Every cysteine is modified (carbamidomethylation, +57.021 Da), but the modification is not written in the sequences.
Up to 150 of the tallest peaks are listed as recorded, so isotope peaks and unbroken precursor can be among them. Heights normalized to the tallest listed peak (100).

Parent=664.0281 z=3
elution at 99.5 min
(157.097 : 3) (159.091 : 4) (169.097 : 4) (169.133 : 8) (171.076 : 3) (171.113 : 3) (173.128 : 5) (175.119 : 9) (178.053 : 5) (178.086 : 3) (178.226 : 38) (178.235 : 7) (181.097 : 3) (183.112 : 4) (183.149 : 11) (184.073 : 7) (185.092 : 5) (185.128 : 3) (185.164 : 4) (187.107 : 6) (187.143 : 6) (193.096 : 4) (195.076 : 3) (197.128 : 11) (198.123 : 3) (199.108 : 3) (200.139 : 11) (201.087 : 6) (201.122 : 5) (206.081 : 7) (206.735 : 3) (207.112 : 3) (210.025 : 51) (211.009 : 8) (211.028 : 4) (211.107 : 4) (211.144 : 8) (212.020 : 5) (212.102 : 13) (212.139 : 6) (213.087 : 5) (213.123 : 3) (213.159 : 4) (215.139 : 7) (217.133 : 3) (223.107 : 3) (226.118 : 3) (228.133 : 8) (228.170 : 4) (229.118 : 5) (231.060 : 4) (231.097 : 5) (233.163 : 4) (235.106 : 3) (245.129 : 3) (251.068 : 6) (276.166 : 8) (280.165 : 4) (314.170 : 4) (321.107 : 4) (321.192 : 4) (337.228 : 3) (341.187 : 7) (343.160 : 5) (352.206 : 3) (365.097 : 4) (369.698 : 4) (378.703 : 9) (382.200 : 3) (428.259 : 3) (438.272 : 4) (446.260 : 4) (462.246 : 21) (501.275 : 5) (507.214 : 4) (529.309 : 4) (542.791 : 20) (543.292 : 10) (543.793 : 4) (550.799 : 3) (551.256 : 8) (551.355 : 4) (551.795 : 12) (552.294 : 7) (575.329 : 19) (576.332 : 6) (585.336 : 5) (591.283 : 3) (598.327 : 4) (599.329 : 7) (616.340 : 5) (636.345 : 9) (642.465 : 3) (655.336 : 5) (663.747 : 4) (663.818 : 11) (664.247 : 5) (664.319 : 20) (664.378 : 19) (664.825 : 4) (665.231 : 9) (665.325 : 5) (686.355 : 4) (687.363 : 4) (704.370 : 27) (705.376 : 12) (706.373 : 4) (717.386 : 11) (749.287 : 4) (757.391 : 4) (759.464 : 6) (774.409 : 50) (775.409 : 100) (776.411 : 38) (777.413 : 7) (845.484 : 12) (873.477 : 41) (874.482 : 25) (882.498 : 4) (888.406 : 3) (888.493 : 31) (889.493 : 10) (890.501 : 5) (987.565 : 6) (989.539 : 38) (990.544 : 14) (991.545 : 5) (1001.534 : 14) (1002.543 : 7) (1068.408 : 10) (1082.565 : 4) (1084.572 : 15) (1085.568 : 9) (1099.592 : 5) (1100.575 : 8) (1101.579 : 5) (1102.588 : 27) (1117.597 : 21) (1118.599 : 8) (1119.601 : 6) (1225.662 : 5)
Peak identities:
  157.097 GV internal
  159.091 imm(W)
  171.113 GI internal
  175.119 y1
  185.128 LA internal
  187.143 IT-CO internal
  197.128 IT-H2O internal
  200.139 VQ-CO internal
  201.087 AE internal
  215.139 IT internal
  228.133 VQ internal
  276.166 y2
  314.170 LAE internal
  378.703 b8-H2O^2+
  428.259 b4
  462.246 y3
  501.275 b10^2+
  529.309 b5
  542.791 b11-H2O^2+
  543.292 b11-H2O^2+ isotope
  543.793 b11-H2O^2+ 2nd isotope
  551.795 b11^2+
  552.294 b11^2+ isotope
  575.329 y4
  576.332 y4 isotope
  598.327 b6-H2O
  599.329 b12-H2O^2+
  616.340 b6
  686.355 y5-H2O
  687.363 y5-H2O isotope
  704.370 y5
  705.376 y5 isotope
  706.373 y5 2nd isotope
  717.386 b7
  774.409 b8
  775.409 y6
  776.411 y6 isotope
  777.413 y6 2nd isotope
  845.484 a9
  873.477 b9
  874.482 b9 isotope
  888.493 y7
  889.493 y7 isotope
  890.501 y7 2nd isotope
  989.539 y8
  990.544 y8 isotope
  991.545 y8 2nd isotope
  1001.534 b10
  1002.543 b10 isotope
  1084.572 b11-H2O
  1085.568 b11-H2O isotope
  1099.592 y9-H2O
  1100.575 y9-NH3
  1101.579 y9-NH3 isotope
  1102.588 b11
  1117.597 y9
  1118.599 y9 isotope
  1119.601 y9 2nd isotope
Call: RTGITSTGVQTLAELWTR
ID confidence: 99%
Modified residues: none | Calculated monoisotopic mass: 1989.0643 Da | Precursor error: -0.9 ppm | Matched intensity: 60% | Bonds covered: 14 of 17 | From protein: Uncharacterized protein (A0A8W8LAI1) | Location: 1690-1707 | Precursor neutral mass: 1989.062 Da

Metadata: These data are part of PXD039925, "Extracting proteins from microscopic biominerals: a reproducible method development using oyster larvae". Origin (species): Magallana hongkongensis. Method development for extracting proteins from microscopic biominerals, using the larval shells of the Hong Kong oyster. Shell proteins were extracted and analysed by bottom-up proteomics to establish a reproducible workflow. Conditions of this sample: material: larval shell; time: larva. Cleavage enzyme: trypsin. Measured on Orbitrap Fusion Lumos (HCD).